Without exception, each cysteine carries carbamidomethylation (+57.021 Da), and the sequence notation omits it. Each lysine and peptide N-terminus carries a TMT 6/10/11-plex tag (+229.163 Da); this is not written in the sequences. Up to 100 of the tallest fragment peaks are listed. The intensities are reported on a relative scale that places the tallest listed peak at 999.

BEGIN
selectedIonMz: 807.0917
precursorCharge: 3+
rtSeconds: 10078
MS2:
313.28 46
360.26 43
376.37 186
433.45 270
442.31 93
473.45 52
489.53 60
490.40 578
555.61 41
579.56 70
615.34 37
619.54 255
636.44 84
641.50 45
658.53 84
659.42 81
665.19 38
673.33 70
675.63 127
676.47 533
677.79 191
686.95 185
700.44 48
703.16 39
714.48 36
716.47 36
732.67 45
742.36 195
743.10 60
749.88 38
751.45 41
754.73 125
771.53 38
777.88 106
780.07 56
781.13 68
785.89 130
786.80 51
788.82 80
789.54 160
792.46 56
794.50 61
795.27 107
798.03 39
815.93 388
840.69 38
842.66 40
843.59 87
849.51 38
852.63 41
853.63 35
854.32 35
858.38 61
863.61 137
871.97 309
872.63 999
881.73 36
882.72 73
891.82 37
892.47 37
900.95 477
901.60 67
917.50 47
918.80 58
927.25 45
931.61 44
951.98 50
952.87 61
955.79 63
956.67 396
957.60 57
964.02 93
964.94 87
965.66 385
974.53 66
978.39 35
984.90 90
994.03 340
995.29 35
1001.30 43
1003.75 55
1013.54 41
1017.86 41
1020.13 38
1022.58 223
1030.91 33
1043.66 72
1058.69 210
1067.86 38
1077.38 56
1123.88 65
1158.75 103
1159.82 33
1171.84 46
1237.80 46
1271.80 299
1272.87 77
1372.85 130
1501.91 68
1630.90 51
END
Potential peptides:
* NLQEEISDLTEQ(deam)LGEGGK	0.98
Modifications: deamidation on Q12
Formula: C97[13C]8H173N23[15N]2O39
Bond coverage: 14 of 17
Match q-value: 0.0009
Species: Mus musculus
Matched peaks: 376.37 y_1, 433.45 y_2, 473.45 y_3-NH3, 490.40 y_3, 619.54 y_4, 636.44 b_9++, 658.53 y_5-H2O, 676.47 y_5, 686.95 b_10++, 714.48 b_4, 732.67 y_12++, 751.45 b_11++, 771.53 y_6-H2O, 789.54 y_6, 815.93 b_12++, 843.59 b_5, 863.61 b_13-H2O++, 872.63 b_13++, 900.95 b_14++, 956.67 b_6, 957.60 b_6 iso1, 965.66 b_15++, 994.03 b_16++, 1022.58 b_17++, 1043.66 b_7, 1158.75 b_8, 1159.82 b_8 iso1, 1271.80 b_9, 1272.87 b_9 iso1, 1372.85 b_10, 1501.91 b_11, 1630.90 b_12

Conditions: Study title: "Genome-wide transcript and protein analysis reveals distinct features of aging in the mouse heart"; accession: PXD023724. Source organism: Mus musculus. Cross-sectional aging study of hearts from genetically diverse Diversity Outbred mice at 6, 12 and 18 months of age, combining transcriptome and TMT proteome data to find age-related changes and genetic loci modulating them. Ten mice of mixed age and sex were labelled per TMT 10-plex batch, and each batch was fractionated. Conditions of this sample: strain: Diversity Outbred; material: heart; mixed in run: 10 mice of ages 6, 12 and 18 months, both sexes. The proteins had been digested by trypsin. Spectra were recorded on Orbitrap Fusion using CID fragmentation. Fragments were measured at unit resolution, so match them within 0.5 m/z.